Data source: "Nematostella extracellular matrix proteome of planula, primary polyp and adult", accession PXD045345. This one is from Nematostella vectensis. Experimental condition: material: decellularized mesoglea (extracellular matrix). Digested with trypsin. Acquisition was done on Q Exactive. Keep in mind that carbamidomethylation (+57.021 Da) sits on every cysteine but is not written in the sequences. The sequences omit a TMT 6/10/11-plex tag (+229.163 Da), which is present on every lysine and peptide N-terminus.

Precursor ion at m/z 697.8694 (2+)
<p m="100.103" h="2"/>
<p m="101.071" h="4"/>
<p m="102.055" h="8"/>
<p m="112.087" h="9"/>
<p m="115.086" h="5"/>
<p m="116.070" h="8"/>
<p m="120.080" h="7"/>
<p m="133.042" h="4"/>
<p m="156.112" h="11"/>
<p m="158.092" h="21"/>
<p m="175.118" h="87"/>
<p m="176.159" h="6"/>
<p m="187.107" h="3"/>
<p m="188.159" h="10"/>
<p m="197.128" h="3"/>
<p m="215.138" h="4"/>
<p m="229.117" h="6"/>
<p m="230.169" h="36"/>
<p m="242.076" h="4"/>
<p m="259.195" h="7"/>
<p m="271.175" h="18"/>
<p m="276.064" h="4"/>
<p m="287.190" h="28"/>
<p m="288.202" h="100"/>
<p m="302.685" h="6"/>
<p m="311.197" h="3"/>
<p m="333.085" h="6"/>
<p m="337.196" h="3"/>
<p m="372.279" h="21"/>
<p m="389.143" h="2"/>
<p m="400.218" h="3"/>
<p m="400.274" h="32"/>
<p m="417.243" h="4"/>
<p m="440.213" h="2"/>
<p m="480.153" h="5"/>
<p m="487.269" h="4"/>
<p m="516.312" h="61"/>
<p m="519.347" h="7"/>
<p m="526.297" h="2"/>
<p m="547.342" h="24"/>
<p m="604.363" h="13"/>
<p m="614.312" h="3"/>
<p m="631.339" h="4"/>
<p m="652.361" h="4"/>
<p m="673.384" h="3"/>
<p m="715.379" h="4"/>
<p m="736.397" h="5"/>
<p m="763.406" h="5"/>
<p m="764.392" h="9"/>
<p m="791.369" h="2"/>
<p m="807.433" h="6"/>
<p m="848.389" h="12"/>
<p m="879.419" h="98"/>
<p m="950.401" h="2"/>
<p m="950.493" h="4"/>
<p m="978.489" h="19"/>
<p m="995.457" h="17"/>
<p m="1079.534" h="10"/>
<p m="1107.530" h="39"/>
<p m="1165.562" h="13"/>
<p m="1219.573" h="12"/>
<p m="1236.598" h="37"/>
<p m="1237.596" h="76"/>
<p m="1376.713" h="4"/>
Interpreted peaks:
mz,ion
288.202,y2
879.419,b6
175.118,y1
516.312,y4
1107.530,b8
230.169,cleaved tag
400.274,b2
287.190,b1
547.342,b3
372.279,a2
158.092,y1-NH3
978.489,b7
271.175,y2-NH3
995.457,y8
604.363,b4
848.389,y7
1079.534,a8
112.087,Imm-R-NH3
764.392,b5
102.055,Imm-E
519.347,a3
120.080,Imm-F
259.195,a1
333.085,GCD internal
229.117,VE internal
736.397,a5
480.153,FGCD internal
950.493,a7
417.243,y3
631.339,y5
133.042,Imm-C(cam)
276.064,CD internal
400.218,y3-NH3
614.312,y5-NH3
791.369,y6
Leading candidate: GLFGCDVELR [99%]
Mods: only the fixed ones | Molecular formula: C58[13C]4H100N15[15N]O18S | Calculated mass: 1393.7227 Da | Error: +1.1 ppm | Matched intensity: 75% | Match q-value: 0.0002 | Source protein: Perlecan-like protein (NEMVEDRAFT_v1g213715, A7SKK7) | Order not shown by the fragments: none